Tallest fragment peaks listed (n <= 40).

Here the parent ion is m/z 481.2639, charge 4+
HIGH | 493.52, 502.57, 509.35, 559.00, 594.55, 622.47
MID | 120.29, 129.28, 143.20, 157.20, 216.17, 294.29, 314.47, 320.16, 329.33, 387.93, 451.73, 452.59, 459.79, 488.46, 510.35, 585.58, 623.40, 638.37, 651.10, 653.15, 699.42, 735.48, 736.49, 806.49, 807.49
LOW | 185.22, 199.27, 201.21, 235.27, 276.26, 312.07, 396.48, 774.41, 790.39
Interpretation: KGTSREDQTLALLSQFK
Est. probability: 0.99
Mods: none; Share of listed intensity explained: 72%; Cleavages seen: 7 of 16; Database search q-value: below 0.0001; Source protein: Spliceosome-associated protein CWC27 homolog (Cwc27, Q3TKY6); Order not fixed by the main ion series: K1-D7, Q8-T9, S14-Q15, F16-K17
Matched peaks:
immonium F 120.29
y(2)-H2O 276.26
y(2) 294.29
b(7)(2+) 387.93
b(9)-H2O(2+) 493.52
b(9)(2+) 502.57
y(4) 509.35
y(4) 13C 510.35
b(10)(2+) 559.00
b(11)-H2O(2+) 585.58
b(11)(2+) 594.55
y(5) 622.47
y(5) 13C 623.40
b(12)(2+) 651.10
y(6) 735.48
y(6) 13C 736.49
b(7) 774.41
y(7) 806.49
y(7) 13C 807.49

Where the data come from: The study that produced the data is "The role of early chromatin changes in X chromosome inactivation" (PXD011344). Sample source (organism): Mus musculus. Sample details: strain: TX1072 female embryonic stem cell line or derived clone; material: embryonic stem cell nuclear extract; extract: anti-FLAG immunoprecipitation, on-bead digest. Protein digestion was performed with trypsin. Peptides were fragmented with HCD and the spectra were recorded on Orbitrap Fusion. Expect fragment mass errors of up to 0.5 m/z.